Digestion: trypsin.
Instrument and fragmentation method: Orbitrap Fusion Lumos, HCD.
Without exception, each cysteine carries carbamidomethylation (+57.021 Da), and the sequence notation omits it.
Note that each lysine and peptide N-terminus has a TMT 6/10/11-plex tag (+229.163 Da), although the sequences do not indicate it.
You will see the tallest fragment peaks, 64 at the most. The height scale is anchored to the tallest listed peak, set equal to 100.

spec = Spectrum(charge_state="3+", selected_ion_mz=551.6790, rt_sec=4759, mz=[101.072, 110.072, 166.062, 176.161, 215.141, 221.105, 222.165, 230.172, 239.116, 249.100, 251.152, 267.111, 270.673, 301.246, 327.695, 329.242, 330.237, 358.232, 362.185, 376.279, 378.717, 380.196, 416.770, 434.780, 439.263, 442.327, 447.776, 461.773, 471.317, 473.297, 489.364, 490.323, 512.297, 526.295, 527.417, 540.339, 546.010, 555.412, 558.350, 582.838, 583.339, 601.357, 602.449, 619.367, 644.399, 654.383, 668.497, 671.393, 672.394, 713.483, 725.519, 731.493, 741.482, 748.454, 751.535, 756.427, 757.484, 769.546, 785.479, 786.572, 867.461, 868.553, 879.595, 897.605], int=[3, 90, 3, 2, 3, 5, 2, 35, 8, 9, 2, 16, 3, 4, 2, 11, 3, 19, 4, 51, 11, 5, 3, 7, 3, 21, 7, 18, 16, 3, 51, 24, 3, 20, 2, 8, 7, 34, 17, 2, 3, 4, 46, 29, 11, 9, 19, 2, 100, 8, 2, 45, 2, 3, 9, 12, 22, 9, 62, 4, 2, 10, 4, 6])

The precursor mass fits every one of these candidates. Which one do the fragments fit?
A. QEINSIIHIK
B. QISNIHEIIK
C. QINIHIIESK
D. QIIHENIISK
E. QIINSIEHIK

Candidate B, QISNIHEIIK. Matches among the b and y ions: 4 for A, 14 for B, 3 for C, 3 for D and 8 for E.

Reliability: 0.99
Fragment matches: {"672.394": "b4", "110.072": "imm. H", "785.479": "b5", "376.279": "y1", "489.364": "y2", "602.449": "y3", "731.493": "y4", "230.172": "tag ion", "757.484": "a5", "526.295": "b7 2+", "358.232": "b1", "461.773": "b6 2+", "558.350": "b3", "471.317": "b2", "267.111": "internal HE", "644.399": "a4", "868.553": "y5", "654.383": "b4-H2O", "249.100": "internal HE-H2O", "540.339": "b3-H2O", "239.116": "internal HE-CO", "713.483": "y4-H2O", "434.780": "y5 2+", "380.196": "internal IHE", "362.185": "internal IHE-H2O", "330.237": "a1", "101.072": "imm. Q", "582.838": "b8 2+", "251.152": "internal IH"}